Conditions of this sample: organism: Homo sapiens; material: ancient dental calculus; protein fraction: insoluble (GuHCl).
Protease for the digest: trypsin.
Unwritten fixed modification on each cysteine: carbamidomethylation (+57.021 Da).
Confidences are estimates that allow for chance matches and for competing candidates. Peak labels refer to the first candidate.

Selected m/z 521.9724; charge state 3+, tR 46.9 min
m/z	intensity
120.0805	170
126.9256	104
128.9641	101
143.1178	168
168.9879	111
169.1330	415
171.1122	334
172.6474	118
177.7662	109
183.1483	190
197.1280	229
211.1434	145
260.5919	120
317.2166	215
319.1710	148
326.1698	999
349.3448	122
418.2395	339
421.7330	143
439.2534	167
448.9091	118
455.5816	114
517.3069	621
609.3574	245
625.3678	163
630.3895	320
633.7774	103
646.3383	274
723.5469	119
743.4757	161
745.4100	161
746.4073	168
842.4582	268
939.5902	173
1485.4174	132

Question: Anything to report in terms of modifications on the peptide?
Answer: Nope.

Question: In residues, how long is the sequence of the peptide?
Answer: A total of 15 residues.

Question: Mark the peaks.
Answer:
internal-PLD	326.17
b2	171.11
y6	646.34
y8	842.46
b6	609.36
y3	317.22
a2	143.12
internal-LPLD	439.25
y7	745.41
y8^2	421.73

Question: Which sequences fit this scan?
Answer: VALPLDIPVEAELGK 99%